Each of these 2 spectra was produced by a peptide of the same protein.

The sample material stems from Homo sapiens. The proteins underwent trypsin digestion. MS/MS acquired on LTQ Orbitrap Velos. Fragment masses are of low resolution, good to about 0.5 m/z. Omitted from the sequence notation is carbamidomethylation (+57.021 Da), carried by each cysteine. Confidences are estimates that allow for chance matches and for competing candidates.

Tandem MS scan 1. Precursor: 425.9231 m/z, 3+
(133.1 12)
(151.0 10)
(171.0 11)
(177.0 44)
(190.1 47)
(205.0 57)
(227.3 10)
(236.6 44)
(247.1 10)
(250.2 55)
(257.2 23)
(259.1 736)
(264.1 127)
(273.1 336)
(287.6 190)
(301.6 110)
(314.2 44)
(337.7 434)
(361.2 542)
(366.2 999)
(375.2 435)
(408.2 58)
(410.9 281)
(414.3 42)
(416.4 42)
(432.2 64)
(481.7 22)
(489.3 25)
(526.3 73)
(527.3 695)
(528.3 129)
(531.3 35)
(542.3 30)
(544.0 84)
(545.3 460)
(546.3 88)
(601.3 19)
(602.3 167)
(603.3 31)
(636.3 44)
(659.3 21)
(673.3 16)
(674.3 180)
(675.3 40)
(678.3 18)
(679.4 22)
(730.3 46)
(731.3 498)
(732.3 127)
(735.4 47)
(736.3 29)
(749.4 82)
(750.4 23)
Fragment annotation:
314.2 → y2 +YK[+4.0251]
527.3 → y4 +VN
674.3 → y5 +F
337.7 → y5++
731.3 → y6 +G
366.2 → y6++
544.0 → y9++ +ELL
190.1 → b2 +GK[+4.0251]
432.2 → b4 +EL
545.3 → b5 +L
273.1 → b5++
602.3 → b6 +G
301.6 → b6++
749.4 → b7 +F
375.2 → b7++
481.7 → b9++ +VN
264.1 → y4++ or b5-H2O++
528.3 → y4 13C
546.3 → b5 13C
603.3 → b6 13C
675.3 → y5 13C
732.3 → y6 13C
750.4 → b7 13C
Best candidate: GK[+4.0251]ELLGFVNYK[+4.0251] - 99%

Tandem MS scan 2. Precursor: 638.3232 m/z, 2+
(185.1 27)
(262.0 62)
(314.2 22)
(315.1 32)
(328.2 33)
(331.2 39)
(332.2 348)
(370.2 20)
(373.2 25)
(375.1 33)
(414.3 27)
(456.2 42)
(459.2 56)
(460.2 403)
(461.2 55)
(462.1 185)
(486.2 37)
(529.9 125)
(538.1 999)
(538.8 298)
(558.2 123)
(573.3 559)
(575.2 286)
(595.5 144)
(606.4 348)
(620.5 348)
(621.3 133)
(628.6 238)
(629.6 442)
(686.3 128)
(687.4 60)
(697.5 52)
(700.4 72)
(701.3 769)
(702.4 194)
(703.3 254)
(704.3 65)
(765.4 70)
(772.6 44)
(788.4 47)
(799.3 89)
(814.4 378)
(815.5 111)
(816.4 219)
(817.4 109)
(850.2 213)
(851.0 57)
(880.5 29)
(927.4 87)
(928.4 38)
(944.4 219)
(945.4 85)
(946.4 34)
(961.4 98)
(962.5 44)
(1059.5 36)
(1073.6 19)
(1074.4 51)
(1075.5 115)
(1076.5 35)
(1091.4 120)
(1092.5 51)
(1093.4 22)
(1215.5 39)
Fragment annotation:
185.1 → y1 +R[+10.0083]
332.2 → y2 +F
460.2 → y3 +Q
573.3 → y4 +L
701.3 → y5 +Q
814.4 → y6 +I
961.4 → y7 +M[+15.9949]
1075.5 → y8 +N
538.1 → y8++
462.1 → b4
575.2 → b5 +I
703.3 → b6 +Q
816.4 → b7 +L
944.4 → b8 +Q
1091.4 → b9 +F
314.2 → y2-H2O
558.2 → b5-NH3
686.3 → b6-NH3
799.3 → b7-NH3
927.4 → b8-NH3
1073.6 → b9-H2O
1074.4 → b9-NH3
788.4 → a7
629.6 → precursor-H2O++
461.2 → y3 13C
687.4 → b6-NH3 13C
702.4 → y5 13C
704.3 → b6 13C
815.5 → y6 13C
817.4 → b7 13C
928.4 → b8-NH3 13C
945.4 → b8 13C
962.5 → y7 13C
1076.5 → y8 13C
1092.5 → b9 13C
Best candidate: AENM[+15.9949]IQLQFR[+10.0083] - 99%

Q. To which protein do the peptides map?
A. Interferon-induced GTP-binding protein Mx2 (MX2, P20592).

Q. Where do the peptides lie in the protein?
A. GKELLGFVNYK (489-499), AENMIQLQFR (564-573).

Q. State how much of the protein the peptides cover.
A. 3% (21 of 715 residues).